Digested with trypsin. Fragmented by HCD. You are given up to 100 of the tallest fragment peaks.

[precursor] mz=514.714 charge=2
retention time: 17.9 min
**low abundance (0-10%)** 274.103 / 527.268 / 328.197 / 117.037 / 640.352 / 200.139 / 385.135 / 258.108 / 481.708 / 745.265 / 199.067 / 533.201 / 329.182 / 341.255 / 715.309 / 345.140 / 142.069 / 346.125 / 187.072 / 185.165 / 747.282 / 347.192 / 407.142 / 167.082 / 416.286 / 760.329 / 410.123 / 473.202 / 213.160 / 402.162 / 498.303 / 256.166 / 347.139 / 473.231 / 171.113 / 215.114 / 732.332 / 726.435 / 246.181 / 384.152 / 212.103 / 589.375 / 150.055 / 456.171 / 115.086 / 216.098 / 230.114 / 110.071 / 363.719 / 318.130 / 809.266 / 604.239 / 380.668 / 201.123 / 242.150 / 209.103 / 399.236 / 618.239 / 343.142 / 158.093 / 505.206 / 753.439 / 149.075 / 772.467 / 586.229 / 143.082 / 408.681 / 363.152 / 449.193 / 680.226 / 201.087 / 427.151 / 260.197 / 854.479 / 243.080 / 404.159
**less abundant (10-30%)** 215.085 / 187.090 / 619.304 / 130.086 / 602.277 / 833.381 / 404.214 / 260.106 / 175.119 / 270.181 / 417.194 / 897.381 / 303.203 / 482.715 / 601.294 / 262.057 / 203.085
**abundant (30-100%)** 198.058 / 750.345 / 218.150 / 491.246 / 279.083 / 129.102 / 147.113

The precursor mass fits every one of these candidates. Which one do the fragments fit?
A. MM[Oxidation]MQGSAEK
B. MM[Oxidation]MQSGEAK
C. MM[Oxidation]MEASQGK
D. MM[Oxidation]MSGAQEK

B: MM[Oxidation]MQSGEAK. Count of matched b and y ions: 9 for A, 11 for B, 7 for C and 8 for D.

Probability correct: 0.99
Peak assignments: 750.35 y7; 218.15 y2; 491.25 y5; 279.08 b2; 129.10 y1-18; 147.11 y1; 215.09 b2-64; 619.30 y6; 130.09 y1-17; 602.28 y6-17; 833.38 y8-64; 404.21 y4; 417.19 y8-64^2+; 897.38 y8; 482.72 p-64^2+; 601.29 y6-18; 274.10 int. SGE; 200.14 y2-18; 258.11 int. GEA; 329.18 y3-18; 345.14 int. SGEA; 346.13 b3-64; 747.28 b7-64; 347.19 y3; 407.14 int. M[Oxidation]MQ; 410.12 b3; 402.16 int. QSGE; 347.14 int. MQS; 473.23 y5-18; 732.33 y7-18; 201.12 y2-17; 618.24 b6-64; 449.19 y8^2+; 404.16 int. MQSG